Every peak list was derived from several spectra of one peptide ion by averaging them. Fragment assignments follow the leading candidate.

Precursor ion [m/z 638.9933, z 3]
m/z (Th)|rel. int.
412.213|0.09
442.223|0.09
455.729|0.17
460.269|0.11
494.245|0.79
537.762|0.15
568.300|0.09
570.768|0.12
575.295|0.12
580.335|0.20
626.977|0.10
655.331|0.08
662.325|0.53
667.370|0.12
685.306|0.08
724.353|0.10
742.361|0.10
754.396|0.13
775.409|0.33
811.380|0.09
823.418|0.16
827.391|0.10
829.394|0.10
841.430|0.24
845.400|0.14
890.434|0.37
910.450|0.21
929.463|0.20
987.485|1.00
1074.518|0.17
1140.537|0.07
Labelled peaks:
b9-H2O++: 412.21
PSAVS internal: 442.22
b10-H2O++: 455.73
y4+: 460.27
y9++: 494.25
y10++: 537.76
b12++: 570.77
y5+: 575.30
b6+: 580.34
y6+: 662.33
b7+: 667.37
b8+: 754.40
y7+: 775.41
b9-H2O+: 823.42
b9+: 841.43
y17++: 845.40
y8+: 890.43
b10-H2O+: 910.45
y9+: 987.49
y10+: 1074.52
b12+: 1140.54
Putative peptide: PKPSAVSSSSPDISDELAK
Certainty: near certain, 99%
Mods: none | Calculated monoisotopic mass: 1913.9582 Da | Share of listed intensity explained: 84% | Backbone bonds with an ion: 11 of 18

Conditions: Taxon: Zea mays. Peptides were fragmented with CID.